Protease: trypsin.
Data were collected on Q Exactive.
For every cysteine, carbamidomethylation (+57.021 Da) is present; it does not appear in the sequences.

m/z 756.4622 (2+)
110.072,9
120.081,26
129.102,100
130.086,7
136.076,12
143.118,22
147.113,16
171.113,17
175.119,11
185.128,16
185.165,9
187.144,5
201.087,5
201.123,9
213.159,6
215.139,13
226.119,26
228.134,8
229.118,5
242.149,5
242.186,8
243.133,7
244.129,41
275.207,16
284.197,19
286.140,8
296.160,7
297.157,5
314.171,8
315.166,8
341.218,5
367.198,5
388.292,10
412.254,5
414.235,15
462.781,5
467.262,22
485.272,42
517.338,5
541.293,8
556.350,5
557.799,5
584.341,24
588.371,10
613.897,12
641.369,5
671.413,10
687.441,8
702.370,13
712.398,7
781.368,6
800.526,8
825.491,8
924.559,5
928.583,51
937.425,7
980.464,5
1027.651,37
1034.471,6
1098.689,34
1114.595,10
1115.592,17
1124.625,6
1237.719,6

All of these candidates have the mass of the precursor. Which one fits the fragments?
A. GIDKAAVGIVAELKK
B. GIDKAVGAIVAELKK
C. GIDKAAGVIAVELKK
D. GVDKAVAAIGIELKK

B = GIDKAVGAIVAELKK. b and y ions with a match: 21 for A, 24 for B, 18 for C and 11 for D.

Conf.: 99%
Ions assigned: y1-H2O at 129.102 | y9 at 928.583 | b5 at 485.272 | internal DK at 244.129 | y10 at 1027.651 | y11 at 1098.689 | b6 at 584.341 | a2 at 143.118 | b5-H2O at 467.262 | internal AIV at 284.197 | b2 at 171.113 | y1 at 147.113 | y2 at 275.207 | internal AI at 185.128 | b4 at 414.235 | internal EL-CO at 215.139 | y12++ at 613.897 | y5 at 588.371 | y13++ at 671.413 | y3 at 388.292 | internal IV-CO at 185.165 | internal ID-CO at 201.123 | internal LK at 242.186 | b3 at 286.140 | b9 at 825.491 | internal AVG at 228.134 | internal DKA at 315.166 | y7 at 800.526 | y6 at 687.441 | internal AEL at 314.171 | internal AEL-H2O at 296.160 | b8 at 712.398 | y1-NH3 at 130.086 | internal EL at 243.133 | b12 at 1124.625 | b13 at 1237.719 | internal IV at 213.159 | b7 at 641.369 | y4 at 517.338 | b10++ at 462.781 | b10 at 924.559 | a6 at 556.350 | internal ID at 229.118 | internal AE at 201.087 | internal VGAI at 341.218 | internal GAI at 242.149